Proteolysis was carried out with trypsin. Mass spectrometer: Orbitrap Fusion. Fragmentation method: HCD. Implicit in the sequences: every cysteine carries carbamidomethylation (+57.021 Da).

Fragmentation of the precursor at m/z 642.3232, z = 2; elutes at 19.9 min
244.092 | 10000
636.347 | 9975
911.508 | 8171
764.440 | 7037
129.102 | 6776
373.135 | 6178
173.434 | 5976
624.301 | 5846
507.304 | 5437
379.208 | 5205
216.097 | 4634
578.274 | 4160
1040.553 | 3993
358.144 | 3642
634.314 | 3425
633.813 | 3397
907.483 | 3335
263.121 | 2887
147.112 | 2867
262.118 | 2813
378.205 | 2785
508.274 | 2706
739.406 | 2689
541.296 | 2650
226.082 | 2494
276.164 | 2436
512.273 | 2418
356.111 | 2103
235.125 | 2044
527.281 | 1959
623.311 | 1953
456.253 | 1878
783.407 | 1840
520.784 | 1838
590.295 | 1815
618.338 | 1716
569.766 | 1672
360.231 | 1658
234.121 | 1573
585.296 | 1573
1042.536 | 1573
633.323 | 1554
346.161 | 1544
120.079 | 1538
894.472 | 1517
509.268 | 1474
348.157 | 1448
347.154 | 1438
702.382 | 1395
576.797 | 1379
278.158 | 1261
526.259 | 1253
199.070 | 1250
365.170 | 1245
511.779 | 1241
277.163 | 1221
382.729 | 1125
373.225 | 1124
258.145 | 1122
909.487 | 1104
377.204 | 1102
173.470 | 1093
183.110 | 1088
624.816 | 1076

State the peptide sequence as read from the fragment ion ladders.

The neutral mass calculated from the precursor m/z 642.3232 and charge 2+ is 1282.632 Da.

Starting from water plus a proton (19.018), the y series reads from the C-terminus:
y1 147.112: +128.094 = K
y3 360.231: +213.119 = a gap that could be G + R, or N + V
y4 507.304: +147.073 = F
y5 636.347: +129.043 = E
y6 764.440: +128.093 = K
y7 911.508: +147.068 = F
y8 1040.553: +129.045 = E
From the last y ion to the whole peptide (MH+): 243.09 = a gap that could be D + Q, or E + N, or G + W

Reading the b ions from the N-terminus, with a proton (1.007) as the start:
b2 244.092: +243.085 = a gap that could be D + Q, or E + N, or G + W
b3 373.135: +129.043 = E

These steps get as far as <243.085>EFKEF<213.119>K, leaving the gaps open.

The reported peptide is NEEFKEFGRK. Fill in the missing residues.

- NE: calculated 243.086, observed 243.085
- GR: calculated 213.123, observed 213.119
Whole peptide: calculated 1282.631 Da, measured 1282.632.

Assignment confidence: 99%
Explained peaks:
244.092 b2
636.347 y5
911.508 y7
764.440 y6
129.102 y1-H2O
373.135 b3
507.304 y4
216.097 a2
1040.553 y8
634.314 prec-NH3(2+) M+1
633.813 prec-NH3(2+)
147.112 y1
226.082 b2-H2O
512.273 y8-NH3(2+)
356.111 b3-NH3
456.253 y7(2+)
520.784 y8(2+)
618.338 y5-H2O
360.231 y3
585.296 y9(2+)
633.323 prec-H2O(2+)
120.079 imm(F)
894.472 y7-NH3
511.779 y8-H2O(2+)
382.729 y6(2+)
258.145 internal-KE